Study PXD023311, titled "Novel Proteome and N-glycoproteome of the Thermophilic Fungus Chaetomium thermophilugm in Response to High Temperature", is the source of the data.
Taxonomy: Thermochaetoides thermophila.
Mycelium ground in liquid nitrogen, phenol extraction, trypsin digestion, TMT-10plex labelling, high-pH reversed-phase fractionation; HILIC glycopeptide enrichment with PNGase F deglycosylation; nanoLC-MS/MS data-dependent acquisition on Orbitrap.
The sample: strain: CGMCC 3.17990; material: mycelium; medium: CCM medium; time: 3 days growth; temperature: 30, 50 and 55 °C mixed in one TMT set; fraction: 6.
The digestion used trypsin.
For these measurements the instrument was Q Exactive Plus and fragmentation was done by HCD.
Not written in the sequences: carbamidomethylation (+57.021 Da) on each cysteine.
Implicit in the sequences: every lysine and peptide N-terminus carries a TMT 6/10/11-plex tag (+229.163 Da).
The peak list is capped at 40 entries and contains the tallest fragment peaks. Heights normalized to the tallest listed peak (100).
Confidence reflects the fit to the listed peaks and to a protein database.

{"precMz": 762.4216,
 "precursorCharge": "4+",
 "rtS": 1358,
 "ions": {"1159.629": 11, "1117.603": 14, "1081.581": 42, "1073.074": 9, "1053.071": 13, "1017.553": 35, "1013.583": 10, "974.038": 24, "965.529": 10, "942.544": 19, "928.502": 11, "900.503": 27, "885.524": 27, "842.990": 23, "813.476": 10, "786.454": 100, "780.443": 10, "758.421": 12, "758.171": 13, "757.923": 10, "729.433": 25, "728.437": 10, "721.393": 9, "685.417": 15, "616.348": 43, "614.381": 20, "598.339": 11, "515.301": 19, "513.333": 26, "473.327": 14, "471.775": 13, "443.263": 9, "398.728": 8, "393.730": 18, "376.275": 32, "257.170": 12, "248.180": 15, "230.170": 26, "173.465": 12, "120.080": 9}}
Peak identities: none made
Likeliest peptide: no reliable match
Measured neutral mass: 3045.657 Da